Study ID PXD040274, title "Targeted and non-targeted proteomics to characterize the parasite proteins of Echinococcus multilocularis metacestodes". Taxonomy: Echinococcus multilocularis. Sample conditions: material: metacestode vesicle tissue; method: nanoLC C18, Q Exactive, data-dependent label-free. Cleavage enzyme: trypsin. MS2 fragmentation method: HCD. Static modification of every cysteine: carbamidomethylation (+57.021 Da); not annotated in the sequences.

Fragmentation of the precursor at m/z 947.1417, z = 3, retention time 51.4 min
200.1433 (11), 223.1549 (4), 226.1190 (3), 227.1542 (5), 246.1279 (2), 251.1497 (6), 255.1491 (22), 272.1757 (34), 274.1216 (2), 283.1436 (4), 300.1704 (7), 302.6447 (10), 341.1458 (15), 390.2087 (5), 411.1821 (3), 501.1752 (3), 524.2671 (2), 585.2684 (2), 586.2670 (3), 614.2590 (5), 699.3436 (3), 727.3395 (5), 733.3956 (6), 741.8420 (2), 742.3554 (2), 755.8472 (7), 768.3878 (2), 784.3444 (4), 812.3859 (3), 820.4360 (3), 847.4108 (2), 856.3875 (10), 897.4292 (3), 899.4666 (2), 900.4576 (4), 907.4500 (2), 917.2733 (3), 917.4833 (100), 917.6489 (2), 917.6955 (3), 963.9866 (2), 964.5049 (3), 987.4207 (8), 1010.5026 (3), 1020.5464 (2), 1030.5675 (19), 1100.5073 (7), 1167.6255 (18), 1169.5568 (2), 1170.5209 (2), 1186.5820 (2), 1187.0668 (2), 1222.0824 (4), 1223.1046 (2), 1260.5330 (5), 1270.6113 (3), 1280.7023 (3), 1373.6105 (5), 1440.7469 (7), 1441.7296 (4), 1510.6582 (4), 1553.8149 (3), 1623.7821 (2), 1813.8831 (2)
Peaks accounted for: {"y3+ +SQR": 390.21, "y6+ +PFV": 733.40, "y7+ +S": 820.44, "y8+ +P": 917.48, "y9+ +L": 1030.57, "y10+ +H": 1167.63, "y11+ +I": 1280.70, "y12+ +C": 1440.75, "y13+ +I": 1553.81, "y15+ +EM": 1813.88, "y15++": 907.45, "y16++ +L": 963.99, "y17++ +L": 1020.55, "y20++ +GDC": 1186.58, "y21++ +A": 1222.08, "y22++ +P": 1270.61, "b2+ +WL": 300.17, "b17++": 1010.50, "y8-H2O+": 899.47, "y8-NH3+": 900.46, "a2+": 272.18, "internal IH-CO": 223.15, "internal PAG": 226.12, "internal CL-CO": 246.13, "internal IH": 251.15, "internal CL": 274.12, "internal PAGD": 341.15, "internal CIH": 411.18, "internal PAGDC": 501.18, "internal ICIH": 524.27, "internal PAGDCL": 614.26}
Proposed sequence: WLPAGDCLLEMICIHLPSPFVSQR
Reliability: confident
Modifications: only the fixed ones
Formula: C128H199N33O34S3
Mass error: +0.5 ppm
Backbone bonds with an ion: 15 of 23
Species: Echinococcus multilocularis
Observed mass: 2838.403 Da